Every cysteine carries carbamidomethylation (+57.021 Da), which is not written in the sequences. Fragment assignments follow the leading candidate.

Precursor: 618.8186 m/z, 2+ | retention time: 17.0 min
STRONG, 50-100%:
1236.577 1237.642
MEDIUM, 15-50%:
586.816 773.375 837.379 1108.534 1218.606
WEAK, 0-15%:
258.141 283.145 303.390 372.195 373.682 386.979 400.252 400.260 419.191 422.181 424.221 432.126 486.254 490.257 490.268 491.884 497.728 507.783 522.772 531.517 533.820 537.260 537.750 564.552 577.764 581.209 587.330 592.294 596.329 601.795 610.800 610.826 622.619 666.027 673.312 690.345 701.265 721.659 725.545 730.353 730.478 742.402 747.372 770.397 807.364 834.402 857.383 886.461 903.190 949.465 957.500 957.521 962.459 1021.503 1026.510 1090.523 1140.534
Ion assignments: 490.257 is y4; 690.345 is y6; 837.379 is y7; 419.191 is y7++; 1021.503 is y9; 1108.534 is y10; 400.252 is b4; 747.372 is b7; 834.402 is b8; 962.459 is b9; 1090.523 is b10; 258.141 is y2-NH3; 673.312 is y6-NH3; 773.375 is y7-CH4SO; 886.461 is y8-CH4SO; 957.500 is y9-CH4SO; 730.353 is b7-NH3; 537.260 is b10-NH3++; 586.816 is precursor-CH4SO++
ID: KSALM(+15.99)AESQQK 99%
Mods: oxidation on M5 | Formula: C50H89N15O19S | Calculated mass: 1235.6180 Da | Share of listed intensity explained: 33% | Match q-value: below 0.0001

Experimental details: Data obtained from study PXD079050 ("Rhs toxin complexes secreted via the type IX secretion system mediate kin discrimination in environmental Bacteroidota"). Derived from Chryseobacterium nematophagum. Sample conditions: material: culture supernatant (secreted proteins); genotype: wild type; time: overnight culture; extract: TCA precipitation. Proteolytic enzyme: trypsin. Acquisition was done on timsTOF HT.